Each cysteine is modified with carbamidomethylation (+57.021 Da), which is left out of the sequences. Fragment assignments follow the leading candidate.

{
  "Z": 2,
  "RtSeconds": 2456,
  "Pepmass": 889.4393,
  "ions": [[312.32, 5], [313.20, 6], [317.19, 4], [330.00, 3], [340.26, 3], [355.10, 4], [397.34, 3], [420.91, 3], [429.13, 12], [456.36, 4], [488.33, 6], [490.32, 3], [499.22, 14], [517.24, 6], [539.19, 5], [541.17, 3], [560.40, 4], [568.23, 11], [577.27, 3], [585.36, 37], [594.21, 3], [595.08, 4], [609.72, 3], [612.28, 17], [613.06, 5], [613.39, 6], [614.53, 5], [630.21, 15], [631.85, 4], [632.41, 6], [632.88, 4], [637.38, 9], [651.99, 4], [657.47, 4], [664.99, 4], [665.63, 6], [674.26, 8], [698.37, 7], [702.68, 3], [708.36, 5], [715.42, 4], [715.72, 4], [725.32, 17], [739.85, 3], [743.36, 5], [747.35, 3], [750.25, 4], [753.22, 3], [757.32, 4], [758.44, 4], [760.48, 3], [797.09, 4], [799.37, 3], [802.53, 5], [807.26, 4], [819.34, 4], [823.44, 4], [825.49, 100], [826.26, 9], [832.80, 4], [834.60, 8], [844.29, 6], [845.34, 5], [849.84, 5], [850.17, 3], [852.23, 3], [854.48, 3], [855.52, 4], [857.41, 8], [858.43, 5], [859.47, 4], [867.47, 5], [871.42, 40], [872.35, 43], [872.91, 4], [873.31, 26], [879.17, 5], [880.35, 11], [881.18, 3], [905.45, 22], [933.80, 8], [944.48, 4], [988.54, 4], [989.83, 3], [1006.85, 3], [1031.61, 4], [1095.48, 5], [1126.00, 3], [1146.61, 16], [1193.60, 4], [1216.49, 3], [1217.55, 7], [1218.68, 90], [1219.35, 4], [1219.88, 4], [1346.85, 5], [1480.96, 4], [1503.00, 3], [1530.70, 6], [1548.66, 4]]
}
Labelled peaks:
- y6, 632.41
- y7, 747.35
- y8, 834.60
- y9, 905.45
- y12, 1218.68
- y13, 1346.85
- y13^2, 674.26
- b3, 317.19
- b5, 560.40
- b6, 657.47
- b7, 758.44
- b9, 944.48
- b10, 1031.61
- b11, 1146.61
- b12, 1217.55
- b8-H2O, 855.52
- parent-H2O^2, 880.35
Best hit: TQSDKPTDASDALTVTK
Est. probability: 0.99
Other candidates: none found
Molecular formula: C73H124N20O31
Precursor mass error: -5.7 ppm
Bond coverage: 10 of 16
Protein match: Nucleosome assembly protein (AB1Y20_002231, A0AB34JB57)
Protein's organism: Prymnesium parvum
Measured neutral mass: 1776.864 Da
Residues the ladder does not order: T1-S3, L13-K17

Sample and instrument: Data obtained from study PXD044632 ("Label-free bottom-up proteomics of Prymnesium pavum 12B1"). Source organism: Prymnesium parvum. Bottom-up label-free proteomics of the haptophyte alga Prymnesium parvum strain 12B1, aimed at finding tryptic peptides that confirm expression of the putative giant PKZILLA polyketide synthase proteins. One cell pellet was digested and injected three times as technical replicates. Recorded for this sample: strain: 12B1; material: lyophilized cell pellet; extract: tryptic peptides (urea/SDS lysate). The protease used was trypsin. Note that the data were acquired on Orbitrap Fusion with CID fragmentation. Fragment tolerance: 0.5 m/z.